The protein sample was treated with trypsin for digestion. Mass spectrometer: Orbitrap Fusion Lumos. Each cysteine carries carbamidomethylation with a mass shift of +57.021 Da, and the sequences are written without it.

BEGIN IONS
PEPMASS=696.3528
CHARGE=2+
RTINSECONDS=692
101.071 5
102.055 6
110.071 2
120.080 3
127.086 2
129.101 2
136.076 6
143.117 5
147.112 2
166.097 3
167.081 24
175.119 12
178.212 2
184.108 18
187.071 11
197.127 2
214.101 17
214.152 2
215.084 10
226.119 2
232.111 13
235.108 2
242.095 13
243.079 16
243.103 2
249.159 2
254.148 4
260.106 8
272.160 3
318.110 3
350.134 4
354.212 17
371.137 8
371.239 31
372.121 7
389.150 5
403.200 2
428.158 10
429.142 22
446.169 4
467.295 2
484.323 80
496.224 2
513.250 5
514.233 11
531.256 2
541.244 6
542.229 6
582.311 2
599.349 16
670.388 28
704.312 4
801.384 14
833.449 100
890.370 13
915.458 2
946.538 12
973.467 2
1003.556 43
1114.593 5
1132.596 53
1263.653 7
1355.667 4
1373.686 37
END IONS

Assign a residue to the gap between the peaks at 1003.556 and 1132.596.
The gap amounts to 129.040; the matching residue is glutamate (E) at residue mass 129.043.

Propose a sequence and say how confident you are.
QMEGIYADIPVR - 99%

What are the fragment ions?
175.119 y1+, 371.239 y3+, 484.323 y4+, 599.349 y5+, 670.388 y6+, 833.449 y7+, 946.538 y8+, 1003.556 y9+, 1132.596 y10+, 260.106 b2+, 389.150 b3+, 446.169 b4+, 354.212 y3-NH3+, 467.295 y4-NH3+, 1114.593 y10-H2O+, 242.095 b2-H2O+, 243.079 b2-NH3+, 371.137 b3-H2O+, 372.121 b3-NH3+, 428.158 b4-H2O+, 429.142 b4-NH3+, 541.244 b5-H2O+, 542.229 b5-NH3+, 704.312 b6-H2O+, 890.370 b8-H2O+, 101.071 a1+, 232.111 a2+, 187.071 int. EG, 197.127 int. PV, 235.108 int. YA, 318.110 int. MEG, 350.134 int. YAD, 102.055 E immonium, 136.076 Y immonium